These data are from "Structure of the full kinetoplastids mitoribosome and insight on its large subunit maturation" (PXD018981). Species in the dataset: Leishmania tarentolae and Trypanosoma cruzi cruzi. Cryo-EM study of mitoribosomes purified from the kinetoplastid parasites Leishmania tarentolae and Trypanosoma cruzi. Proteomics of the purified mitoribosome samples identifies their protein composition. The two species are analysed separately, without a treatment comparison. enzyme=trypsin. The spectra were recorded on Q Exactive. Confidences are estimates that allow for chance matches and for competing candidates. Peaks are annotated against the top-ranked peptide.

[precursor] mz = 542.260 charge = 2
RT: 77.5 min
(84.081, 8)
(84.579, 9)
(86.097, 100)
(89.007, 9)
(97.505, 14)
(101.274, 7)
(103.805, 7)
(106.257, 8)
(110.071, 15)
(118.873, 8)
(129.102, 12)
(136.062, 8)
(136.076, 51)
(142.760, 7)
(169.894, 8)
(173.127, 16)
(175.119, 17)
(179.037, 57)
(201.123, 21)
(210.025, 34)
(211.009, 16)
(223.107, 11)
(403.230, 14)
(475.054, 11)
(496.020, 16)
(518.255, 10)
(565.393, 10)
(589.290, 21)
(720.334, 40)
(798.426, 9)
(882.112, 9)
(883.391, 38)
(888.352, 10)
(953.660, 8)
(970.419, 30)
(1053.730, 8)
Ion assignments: 175.119 = y1 +R, 403.230 = y3 +VE, 518.255 = y4 +D, 589.290 = y5 +A, 720.334 = y6 +M, 883.391 = y7 +Y, 970.419 = y8 +S, 201.123 = b2 +IS, 173.127 = a2, 86.097 = immonium L/I, 136.076 = immonium Y
Proposed peptides:
1. ISYMADVER	0.99
Mods: none; Elemental formula: C46H74N12O16S; Intensity explained: 53%; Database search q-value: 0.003; Observed mass: 1082.505 Da; Cleavage: one end was not made by the enzyme; Stretches of unproven order: V7-E8